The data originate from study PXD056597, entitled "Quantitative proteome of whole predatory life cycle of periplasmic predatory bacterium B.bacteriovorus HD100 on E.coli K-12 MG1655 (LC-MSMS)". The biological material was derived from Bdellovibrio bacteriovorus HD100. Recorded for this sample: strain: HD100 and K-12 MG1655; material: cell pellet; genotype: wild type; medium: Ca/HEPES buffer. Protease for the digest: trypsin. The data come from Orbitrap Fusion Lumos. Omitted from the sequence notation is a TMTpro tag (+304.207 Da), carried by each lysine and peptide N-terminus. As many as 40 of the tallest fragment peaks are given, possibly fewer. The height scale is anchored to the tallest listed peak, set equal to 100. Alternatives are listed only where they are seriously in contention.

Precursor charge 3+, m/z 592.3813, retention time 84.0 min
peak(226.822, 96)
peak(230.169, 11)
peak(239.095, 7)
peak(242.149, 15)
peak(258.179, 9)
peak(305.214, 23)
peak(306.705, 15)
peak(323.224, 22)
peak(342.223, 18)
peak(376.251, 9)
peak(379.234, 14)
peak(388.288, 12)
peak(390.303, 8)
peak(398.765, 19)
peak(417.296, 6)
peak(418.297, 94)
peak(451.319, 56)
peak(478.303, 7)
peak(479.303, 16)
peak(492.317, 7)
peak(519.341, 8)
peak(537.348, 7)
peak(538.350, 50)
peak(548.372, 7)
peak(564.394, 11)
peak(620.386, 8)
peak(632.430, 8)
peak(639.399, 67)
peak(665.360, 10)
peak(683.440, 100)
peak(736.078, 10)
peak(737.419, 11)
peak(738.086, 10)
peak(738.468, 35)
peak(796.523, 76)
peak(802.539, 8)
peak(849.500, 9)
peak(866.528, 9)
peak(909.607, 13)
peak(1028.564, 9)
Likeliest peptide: LPPALLQVTSK
Confidence in the match: confident, 99%
Competing matches: none close
PTMs: only the fixed ones
Formula: C70[13C]14H145N15[15N]4O21
Share of listed intensity explained: 62%
Bond coverage: 8 of 10
Protein: Helicase (hrpB, Q6MIP3)
Residues: 41-51
Organism: Bdellovibrio bacteriovorus
Neutral mass: 1774.122 Da
Fragment matches: 242.149 [internal LQ]; 305.214 [tag ion]; 379.234 [internal PPAL]; 390.303 [a1]; 418.297 [b1]; 451.319 [y1]; 492.317 [internal PPALL]; 538.350 [y2]; 639.399 [y3]; 683.440 [b4]; 738.468 [y4]; 796.523 [b5]; 849.500 [y5-NH3]; 866.528 [y5]; 909.607 [b6]